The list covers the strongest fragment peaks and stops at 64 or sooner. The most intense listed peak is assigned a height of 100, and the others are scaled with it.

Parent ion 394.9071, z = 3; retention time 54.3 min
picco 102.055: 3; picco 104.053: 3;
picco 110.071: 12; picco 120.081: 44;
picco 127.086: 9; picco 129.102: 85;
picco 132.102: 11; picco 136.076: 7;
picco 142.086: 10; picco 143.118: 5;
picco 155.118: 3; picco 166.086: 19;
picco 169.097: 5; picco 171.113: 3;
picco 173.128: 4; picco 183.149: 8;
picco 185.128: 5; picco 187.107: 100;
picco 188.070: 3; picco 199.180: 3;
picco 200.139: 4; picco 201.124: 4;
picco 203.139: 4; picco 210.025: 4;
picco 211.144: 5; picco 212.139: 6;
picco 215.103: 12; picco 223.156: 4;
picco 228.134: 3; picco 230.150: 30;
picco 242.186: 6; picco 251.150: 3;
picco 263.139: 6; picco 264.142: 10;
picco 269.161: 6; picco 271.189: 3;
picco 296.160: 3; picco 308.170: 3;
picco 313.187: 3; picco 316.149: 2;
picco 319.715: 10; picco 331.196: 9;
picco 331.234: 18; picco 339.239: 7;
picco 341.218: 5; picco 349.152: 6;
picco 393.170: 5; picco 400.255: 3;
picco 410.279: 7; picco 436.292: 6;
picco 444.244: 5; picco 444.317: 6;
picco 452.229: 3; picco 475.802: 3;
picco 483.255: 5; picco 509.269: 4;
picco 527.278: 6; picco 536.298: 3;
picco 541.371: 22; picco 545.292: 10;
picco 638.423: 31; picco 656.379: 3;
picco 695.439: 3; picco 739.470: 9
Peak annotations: y1 +L 132.10, y2 +A 203.14, y3 +K 331.23, y4 +I 444.32, y5 +P 541.37, y5^2 271.19, y6 +P 638.42, y6^2 319.72, y7 +T 739.47, b2 +DV 215.10, b3 +T 316.15, b4 +K 444.24, b5 +T 545.29, y2-H2O 185.13, y9-H2O^2 475.80, b5-H2O 527.28, b5-H2O^2 264.14, a2 187.11, internal VT-CO 173.13, internal PI-CO 183.15, internal KA 200.14, internal VT 201.12, internal PI 211.14, internal TK-H2O 212.14, internal TK 230.15, internal IK 242.19, internal TPP 296.16, internal TKT-H2O 313.19, internal TKT 331.20, internal PIK 339.24, internal PIKA 410.28, internal PPIK 436.29
Rank 1: DVTKTPPIKAL [secure, 99%]
Mods: none; Formula: C54H95N13O16; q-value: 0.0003; Source protein: Diacylglycerol kinase epsilon (DGKE, P52429); Location: 251-261; Precursor neutral mass: 1181.699 Da; Residues whose order the peaks leave open: D1-V2

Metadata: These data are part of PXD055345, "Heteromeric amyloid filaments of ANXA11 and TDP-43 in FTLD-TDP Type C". The sample comes from Homo sapiens. The sample: material: prefrontal cortex, sarkosyl-insoluble filament extract; clinical group: FTLD-TDP type C; extract: sarkosyl-insoluble, chymotrypsin digest; fraction: 3. Enzymatic digestion was performed using chymotrypsin. The fragmentation method was HCD, and the measurements were made on Q Exactive Plus.